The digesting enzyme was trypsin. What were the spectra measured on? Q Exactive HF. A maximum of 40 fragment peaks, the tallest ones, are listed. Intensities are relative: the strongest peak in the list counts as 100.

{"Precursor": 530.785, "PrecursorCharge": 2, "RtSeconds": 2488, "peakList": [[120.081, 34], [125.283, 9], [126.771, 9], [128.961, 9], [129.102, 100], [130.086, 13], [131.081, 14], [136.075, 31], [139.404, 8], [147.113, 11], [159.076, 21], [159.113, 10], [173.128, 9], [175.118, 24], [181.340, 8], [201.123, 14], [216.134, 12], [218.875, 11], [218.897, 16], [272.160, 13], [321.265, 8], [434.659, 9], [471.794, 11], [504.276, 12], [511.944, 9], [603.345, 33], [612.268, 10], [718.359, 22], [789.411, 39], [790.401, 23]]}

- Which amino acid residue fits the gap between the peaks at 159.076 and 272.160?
  The gap amounts to 113.084; the matching residue is leucine or isoleucine (L/I) at residue mass 113.084.

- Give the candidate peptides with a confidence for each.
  {"SAIADVVTRE": 0.99}

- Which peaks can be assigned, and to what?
  789.411 (y7); 603.345 (y5); 159.076 (b2); 131.081 (a2); 272.160 (b3); 504.276 (y4)

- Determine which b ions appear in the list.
  b2 and b3.

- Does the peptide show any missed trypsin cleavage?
  After R9; 1 in total.